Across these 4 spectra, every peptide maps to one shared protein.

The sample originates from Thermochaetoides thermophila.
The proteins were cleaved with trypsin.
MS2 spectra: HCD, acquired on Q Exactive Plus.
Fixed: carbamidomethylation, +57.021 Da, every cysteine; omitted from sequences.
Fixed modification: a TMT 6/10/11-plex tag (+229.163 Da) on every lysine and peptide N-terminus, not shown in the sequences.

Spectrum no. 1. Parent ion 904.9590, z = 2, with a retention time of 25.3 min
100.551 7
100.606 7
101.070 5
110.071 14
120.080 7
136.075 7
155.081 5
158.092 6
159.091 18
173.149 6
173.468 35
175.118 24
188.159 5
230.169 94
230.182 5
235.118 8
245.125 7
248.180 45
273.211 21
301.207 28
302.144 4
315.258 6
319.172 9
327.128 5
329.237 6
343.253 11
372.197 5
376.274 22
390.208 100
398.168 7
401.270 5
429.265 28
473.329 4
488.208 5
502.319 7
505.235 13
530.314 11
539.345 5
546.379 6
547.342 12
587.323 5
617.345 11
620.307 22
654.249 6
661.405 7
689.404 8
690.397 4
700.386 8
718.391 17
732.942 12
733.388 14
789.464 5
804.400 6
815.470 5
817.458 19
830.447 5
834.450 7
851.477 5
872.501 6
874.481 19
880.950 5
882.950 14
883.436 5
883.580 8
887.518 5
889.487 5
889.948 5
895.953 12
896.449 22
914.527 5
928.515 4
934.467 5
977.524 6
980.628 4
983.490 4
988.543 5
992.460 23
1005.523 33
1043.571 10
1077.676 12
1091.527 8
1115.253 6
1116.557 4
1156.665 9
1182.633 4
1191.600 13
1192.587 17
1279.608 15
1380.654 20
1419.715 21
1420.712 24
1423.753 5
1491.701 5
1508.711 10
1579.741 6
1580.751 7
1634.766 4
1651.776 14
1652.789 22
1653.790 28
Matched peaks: 101.070 imm(Q); 158.092 y1-NH3; 159.091 imm(W); 175.118 y1; 230.169 intact tag; 245.125 y2-NH3; 273.211 a1; 301.207 b1; 302.144 y3-NH3; 319.172 y3; 372.197 y4-H2O; 390.208 y4; 401.270 a2; 429.265 b2; 488.208 y5-NH3; 502.319 a3; 505.235 y5; 530.314 b3; 617.345 b4; 690.397 a5; 700.386 b5-H2O; 718.391 b5; 789.464 a6; 804.400 y7; 817.458 b6; 874.481 b7; 895.953 prec-H2O++; 896.449 prec-NH3++; 977.524 a8; 992.460 y9; 1005.523 b8; 1091.527 y10; 1191.600 b9; 1279.608 y12; 1380.654 y13; 1419.715 b11; 1420.712 b11 isotope; 1508.711 y14
Peptide matches:
1. AQTSTVGMWIDAGSR	99%

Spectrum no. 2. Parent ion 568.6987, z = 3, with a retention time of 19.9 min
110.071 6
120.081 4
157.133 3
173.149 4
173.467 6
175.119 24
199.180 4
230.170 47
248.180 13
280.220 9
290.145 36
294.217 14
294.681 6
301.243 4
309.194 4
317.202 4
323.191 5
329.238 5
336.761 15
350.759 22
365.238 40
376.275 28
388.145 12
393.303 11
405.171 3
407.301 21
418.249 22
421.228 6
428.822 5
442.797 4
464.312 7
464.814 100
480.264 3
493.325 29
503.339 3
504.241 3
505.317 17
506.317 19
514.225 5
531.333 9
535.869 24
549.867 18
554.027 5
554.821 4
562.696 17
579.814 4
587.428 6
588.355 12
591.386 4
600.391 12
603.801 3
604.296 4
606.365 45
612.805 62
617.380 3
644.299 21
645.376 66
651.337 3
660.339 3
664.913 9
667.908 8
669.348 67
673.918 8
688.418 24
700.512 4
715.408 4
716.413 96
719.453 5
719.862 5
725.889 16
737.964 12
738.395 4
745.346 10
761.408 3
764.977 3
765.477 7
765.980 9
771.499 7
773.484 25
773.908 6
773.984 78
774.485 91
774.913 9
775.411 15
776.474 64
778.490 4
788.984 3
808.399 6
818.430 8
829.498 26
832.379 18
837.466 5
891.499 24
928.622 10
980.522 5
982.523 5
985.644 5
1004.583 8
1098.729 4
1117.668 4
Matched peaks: 230.170 intact tag; 294.217 b1++; 294.681 y3-H2O++; 350.759 b2++; 376.275 y1; 407.301 b3++; 464.814 b4++; 493.325 b5++; 505.317 y2; 549.867 b6++; 562.696 prec-H2O+++; 587.428 b1; 588.355 y3-H2O; 591.386 b7-H2O++; 600.391 b7++; 606.365 y3; 664.913 b8++; 700.512 b2; 719.453 y4; 776.474 y5; 891.499 y6; 928.622 b4; 985.644 b5; 1004.583 y7; 1098.729 b6; 1117.668 y8
Peptide matches:
1. KIIDGITEK	99%

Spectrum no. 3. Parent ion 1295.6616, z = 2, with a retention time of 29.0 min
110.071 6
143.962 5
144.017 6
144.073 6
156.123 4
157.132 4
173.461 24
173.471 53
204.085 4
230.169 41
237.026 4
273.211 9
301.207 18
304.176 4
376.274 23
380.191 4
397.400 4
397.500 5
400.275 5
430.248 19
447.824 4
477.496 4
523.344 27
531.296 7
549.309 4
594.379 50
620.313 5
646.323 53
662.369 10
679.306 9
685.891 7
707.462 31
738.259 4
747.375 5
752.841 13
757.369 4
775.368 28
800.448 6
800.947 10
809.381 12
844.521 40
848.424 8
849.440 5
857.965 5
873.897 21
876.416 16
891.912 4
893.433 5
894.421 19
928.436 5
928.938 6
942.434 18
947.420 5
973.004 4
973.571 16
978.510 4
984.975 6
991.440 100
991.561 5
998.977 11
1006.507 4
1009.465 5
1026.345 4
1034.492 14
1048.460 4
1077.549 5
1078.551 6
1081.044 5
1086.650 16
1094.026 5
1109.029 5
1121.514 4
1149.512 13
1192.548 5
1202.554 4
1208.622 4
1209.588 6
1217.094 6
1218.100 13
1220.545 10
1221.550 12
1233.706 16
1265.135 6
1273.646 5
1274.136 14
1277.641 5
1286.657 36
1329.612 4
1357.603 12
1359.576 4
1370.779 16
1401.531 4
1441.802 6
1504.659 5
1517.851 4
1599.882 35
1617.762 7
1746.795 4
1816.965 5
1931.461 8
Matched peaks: 110.071 imm(H); 230.169 intact tag; 273.211 a1; 301.207 b1; 376.274 y1; 380.191 int. LEH; 430.248 b2; 523.344 y2; 531.296 b3; 594.379 y3; 646.323 b4; 679.306 b11++; 685.891 y9++; 707.462 y4; 747.375 a5; 752.841 b12++; 775.368 b5; 800.448 y12++; 800.947 y12++ isotope; 809.381 b13++; 844.521 y5; 848.424 a6; 849.440 y13-NH3++; 857.965 y13++; 873.897 b14++; 876.416 b6; 942.434 b15++; 973.004 y15++; 973.571 y6; 991.440 b7; 998.977 b16++; 1034.492 b17++; 1048.460 b8; 1081.044 y17++; 1086.650 y7; 1121.514 a9; 1149.512 b9; 1192.548 a10; 1220.545 b10; 1221.550 b10 isotope; 1233.706 y8; 1286.657 prec-H2O++; 1329.612 a11; 1357.603 b11; 1370.779 y9; 1441.802 y10; 1504.659 b12; 1599.882 y12; 1617.762 b13; 1746.795 b14
Peptide matches:
1. AETDETN[+0.9840]GTAHFLEHLAFK	99%

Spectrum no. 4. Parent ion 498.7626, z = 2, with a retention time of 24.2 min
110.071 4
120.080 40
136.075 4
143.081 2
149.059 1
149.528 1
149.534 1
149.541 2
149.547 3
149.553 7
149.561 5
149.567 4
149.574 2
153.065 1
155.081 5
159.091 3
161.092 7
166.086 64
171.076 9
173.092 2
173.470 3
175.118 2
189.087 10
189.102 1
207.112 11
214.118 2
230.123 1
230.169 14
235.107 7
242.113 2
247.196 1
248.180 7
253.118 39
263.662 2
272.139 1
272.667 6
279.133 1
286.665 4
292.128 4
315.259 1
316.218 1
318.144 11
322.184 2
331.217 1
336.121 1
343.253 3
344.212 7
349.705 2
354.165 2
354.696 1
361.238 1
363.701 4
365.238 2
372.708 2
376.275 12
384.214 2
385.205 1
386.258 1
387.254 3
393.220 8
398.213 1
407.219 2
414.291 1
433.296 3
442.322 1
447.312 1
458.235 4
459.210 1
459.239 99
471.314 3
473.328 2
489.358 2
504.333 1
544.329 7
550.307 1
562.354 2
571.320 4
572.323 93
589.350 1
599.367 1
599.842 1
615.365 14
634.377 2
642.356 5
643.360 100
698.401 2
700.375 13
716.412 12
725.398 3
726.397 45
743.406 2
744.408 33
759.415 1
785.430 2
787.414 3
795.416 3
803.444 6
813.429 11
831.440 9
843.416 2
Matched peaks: 120.080 imm(F); 155.081 int. AT-H2O; 161.092 int. TS-CO; 166.086 y1; 171.076 int. TS-H2O; 173.092 int. AT; 189.087 int. TS; 230.169 intact tag; 235.107 y2-H2O; 253.118 y2; 316.218 a1; 344.212 b1; 354.165 y3; 459.239 b2; 544.329 a3; 572.323 b3; 615.365 a4; 643.360 b4; 716.412 a5; 726.397 b5-H2O; 744.408 b5; 803.444 a6; 813.429 b6-H2O; 831.440 b6
Peptide matches:
1. NDLATSF	98%

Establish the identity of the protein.
mitochondrial processing peptidase (CTHT_0055060, G0SBW8, Chaetomium thermophilum).

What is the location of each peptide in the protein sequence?
AQTSTVGMWIDAGSR (97-111), AETDETNGTAHFLEHLAFK (112-130), NDLATSF (368-374), KIIDGITEK (465-473).

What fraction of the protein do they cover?
They cover 10% of the protein, 50 of its 513 residues.